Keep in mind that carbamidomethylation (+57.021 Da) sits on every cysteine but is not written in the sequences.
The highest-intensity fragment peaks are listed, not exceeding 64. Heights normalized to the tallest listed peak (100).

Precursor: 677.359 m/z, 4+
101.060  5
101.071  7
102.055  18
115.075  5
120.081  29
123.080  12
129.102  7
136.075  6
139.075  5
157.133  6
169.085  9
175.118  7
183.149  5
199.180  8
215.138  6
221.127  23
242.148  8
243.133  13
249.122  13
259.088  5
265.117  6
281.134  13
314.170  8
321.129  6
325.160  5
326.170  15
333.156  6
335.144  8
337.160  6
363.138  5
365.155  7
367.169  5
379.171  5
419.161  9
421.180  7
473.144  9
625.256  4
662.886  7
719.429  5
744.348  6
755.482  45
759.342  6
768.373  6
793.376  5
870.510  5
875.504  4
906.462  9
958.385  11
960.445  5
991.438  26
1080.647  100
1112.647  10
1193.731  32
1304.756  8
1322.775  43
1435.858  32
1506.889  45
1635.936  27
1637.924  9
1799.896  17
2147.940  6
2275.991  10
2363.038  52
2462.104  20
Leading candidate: EYFGQFGEIEAIELPIDPKLNKR
Confidence: near certain
Modifications: none | Formula: C125H192N30O37 | Calculated monoisotopic mass: 2705.4065 Da | Matched intensity: 54% | Residues the ladder does not order: E1-Q5, F6-E8, P15-I16, P18-K22
Fragment annotation: 101.071 (Imm-Q), 102.055 (a1+), 120.081 (Imm-F), 136.075 (Imm-Y), 175.118 (y1+), 215.138 (internal-EI-CO), 243.133 (internal-EI), 265.117 (a2+), 314.170 (internal-IEA), 326.170 (internal-PID), 333.156 (internal-FGQ), 625.256 (b5+), 755.482 (y6+), 870.510 (y7+), 958.385 (b8+), 1080.647 (y9+), 1193.731 (y10+), 1304.756 (y11-H2O+), 1322.775 (y11+), 1435.858 (y12+), 1506.889 (y13+), 1635.936 (y14+)

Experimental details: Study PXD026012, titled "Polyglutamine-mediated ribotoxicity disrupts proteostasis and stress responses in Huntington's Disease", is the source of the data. Species in the dataset: Homo sapiens and Mus musculus. Conditions of this sample: method: HCD, Orbitrap MS/MS peak list (MaxQuant). Peptides were produced with trypsin as the protease. Fragment peaks have been charge-reduced to 1+ wherever their charge could be determined.